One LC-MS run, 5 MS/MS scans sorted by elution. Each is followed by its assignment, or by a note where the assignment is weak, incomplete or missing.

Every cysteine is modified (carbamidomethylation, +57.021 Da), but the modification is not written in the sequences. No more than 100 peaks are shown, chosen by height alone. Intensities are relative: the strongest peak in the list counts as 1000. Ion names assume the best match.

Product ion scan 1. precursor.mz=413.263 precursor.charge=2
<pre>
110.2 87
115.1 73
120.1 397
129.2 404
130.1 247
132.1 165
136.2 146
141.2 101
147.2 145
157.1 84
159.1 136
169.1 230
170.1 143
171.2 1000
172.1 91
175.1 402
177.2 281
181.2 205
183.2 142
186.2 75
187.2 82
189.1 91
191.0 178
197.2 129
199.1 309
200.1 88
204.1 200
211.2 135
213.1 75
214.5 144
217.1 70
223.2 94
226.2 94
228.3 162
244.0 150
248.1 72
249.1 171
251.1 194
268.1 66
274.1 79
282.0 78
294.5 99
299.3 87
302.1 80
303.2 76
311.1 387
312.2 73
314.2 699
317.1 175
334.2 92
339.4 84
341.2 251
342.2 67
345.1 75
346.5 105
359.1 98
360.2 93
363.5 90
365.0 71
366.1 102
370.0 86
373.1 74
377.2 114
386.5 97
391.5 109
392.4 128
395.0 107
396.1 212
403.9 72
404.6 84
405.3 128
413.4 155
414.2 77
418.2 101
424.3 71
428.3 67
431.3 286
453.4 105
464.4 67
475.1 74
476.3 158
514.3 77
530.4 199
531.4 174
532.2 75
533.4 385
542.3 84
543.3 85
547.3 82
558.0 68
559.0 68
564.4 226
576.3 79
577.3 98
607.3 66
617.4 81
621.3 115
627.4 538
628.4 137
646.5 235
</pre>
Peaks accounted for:
y1-H2O: 129.2
y1: 147.2
a2: 171.2
b2-H2O: 181.2
y2-H2O: 186.2
y2-NH3: 187.2
b2: 199.1
y2: 204.1
a3: 268.1
y3-H2O: 299.3
y6++: 314.2
y4: 431.3
y5: 530.4
y6: 627.4
y6 13C: 628.4
Best hit: VVPVNIGK, probability 99%
Mods: none
Chemical formula: C38H68N10O10
Cleavages seen: 5 of 7
Neutral mass: 824.511 Da
Order not fixed by the main ion series: N5-I6

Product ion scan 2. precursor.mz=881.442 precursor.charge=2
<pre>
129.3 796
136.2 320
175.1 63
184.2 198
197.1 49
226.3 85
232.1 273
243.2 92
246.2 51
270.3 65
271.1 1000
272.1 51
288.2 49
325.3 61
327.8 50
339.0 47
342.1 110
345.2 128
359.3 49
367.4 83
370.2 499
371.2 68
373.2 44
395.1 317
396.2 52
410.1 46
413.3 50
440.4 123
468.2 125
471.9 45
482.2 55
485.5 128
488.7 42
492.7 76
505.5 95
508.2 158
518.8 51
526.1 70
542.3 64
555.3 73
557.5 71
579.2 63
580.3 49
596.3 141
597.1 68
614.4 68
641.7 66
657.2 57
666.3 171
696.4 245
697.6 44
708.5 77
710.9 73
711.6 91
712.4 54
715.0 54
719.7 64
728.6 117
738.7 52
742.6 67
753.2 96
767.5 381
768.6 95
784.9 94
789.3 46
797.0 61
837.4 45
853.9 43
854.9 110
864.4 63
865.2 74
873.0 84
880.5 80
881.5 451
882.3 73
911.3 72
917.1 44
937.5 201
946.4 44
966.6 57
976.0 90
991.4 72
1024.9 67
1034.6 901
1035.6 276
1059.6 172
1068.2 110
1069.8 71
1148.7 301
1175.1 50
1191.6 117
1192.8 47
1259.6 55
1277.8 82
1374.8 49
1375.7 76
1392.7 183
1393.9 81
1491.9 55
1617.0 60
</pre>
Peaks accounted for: none made
Best hit: unidentified
Neutral mass: 1760.869 Da

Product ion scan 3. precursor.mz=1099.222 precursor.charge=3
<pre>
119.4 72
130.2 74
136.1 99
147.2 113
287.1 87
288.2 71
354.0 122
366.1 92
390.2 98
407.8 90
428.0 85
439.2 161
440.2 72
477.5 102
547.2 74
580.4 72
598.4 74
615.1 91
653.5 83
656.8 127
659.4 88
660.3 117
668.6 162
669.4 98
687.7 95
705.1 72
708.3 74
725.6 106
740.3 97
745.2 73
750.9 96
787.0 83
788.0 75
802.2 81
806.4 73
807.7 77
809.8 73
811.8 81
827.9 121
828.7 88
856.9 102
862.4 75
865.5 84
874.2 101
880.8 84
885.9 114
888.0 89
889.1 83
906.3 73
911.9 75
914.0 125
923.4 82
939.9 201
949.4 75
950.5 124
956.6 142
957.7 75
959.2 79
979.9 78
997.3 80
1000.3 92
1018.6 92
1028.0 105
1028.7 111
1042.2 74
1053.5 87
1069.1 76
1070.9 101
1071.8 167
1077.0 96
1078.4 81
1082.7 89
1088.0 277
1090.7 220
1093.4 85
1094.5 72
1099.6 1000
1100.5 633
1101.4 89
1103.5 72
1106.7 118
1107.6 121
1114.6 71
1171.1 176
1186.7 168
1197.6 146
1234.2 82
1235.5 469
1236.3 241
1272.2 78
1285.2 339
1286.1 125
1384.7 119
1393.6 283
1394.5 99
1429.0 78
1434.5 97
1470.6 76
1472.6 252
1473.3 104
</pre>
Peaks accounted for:
y6: 668.6
y14++: 705.1
y16++ or y25+++: 856.9
y8: 880.8
y17++: 906.3
b10: 956.6
b10 13C: 957.7
y20++: 1028.0
p-H2O+++: 1093.4
y22++: 1106.7
y23++: 1171.1
y24++: 1235.5
Best hit: GPAQSASEVEQASGVSVFRPDGSTAPDAPVIIR, probability 60% or another sequence or form, probability 40%
Neutral mass: 3294.644 Da

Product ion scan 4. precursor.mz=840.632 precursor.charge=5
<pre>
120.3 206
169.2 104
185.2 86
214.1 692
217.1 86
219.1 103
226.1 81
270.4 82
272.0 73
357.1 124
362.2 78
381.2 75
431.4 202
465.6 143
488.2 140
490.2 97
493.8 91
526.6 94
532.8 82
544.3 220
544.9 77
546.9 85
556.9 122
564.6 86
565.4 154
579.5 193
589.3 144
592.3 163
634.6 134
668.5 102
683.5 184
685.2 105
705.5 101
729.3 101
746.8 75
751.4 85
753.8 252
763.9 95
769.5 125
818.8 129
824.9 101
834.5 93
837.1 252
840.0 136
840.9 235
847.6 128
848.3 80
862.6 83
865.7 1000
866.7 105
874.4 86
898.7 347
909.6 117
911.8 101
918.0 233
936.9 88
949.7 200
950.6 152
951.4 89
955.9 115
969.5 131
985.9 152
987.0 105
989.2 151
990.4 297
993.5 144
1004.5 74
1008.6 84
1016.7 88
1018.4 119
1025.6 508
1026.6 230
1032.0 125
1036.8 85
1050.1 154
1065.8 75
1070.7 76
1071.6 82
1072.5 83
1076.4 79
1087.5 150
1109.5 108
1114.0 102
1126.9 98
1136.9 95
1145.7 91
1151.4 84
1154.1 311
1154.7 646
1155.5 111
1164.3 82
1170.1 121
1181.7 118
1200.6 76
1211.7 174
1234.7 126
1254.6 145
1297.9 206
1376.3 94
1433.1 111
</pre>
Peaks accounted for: none made
Best hit: not identified
Neutral mass: 4198.124 Da

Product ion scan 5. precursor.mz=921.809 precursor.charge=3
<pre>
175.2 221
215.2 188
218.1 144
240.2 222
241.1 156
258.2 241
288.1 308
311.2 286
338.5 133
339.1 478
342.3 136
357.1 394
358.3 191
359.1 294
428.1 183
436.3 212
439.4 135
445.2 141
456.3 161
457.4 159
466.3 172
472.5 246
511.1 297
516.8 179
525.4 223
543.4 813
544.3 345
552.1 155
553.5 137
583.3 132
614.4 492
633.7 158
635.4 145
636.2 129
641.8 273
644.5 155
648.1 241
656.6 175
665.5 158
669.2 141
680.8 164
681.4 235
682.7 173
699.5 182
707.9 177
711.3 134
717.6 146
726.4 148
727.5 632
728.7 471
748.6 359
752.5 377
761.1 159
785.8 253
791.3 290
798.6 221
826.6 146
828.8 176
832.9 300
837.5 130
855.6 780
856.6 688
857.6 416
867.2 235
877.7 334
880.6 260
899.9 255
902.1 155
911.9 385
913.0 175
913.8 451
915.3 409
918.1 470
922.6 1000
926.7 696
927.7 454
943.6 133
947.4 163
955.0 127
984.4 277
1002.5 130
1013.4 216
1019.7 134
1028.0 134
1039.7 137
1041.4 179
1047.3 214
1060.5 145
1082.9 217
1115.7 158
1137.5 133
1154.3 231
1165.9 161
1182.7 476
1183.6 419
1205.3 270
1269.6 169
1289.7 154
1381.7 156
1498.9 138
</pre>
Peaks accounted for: none made
Best hit: unknown
Neutral mass: 2762.405 Da

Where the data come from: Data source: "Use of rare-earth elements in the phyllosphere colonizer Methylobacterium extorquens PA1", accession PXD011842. The sample material stems from Methylorubrum extorquens PA1. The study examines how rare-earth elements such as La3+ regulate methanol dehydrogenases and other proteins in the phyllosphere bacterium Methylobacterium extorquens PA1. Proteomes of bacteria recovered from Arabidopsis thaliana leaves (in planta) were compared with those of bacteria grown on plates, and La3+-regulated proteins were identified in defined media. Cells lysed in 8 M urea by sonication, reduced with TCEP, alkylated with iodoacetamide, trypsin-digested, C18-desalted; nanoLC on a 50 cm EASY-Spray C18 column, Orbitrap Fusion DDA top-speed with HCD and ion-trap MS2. Experimental condition: strain: PA1; material: bacterial cells. The peptides come from proteins digested with trypsin. Precursors were fragmented using HCD; instrument: Orbitrap Fusion. MS2 resolution: low (0.5 m/z tolerance).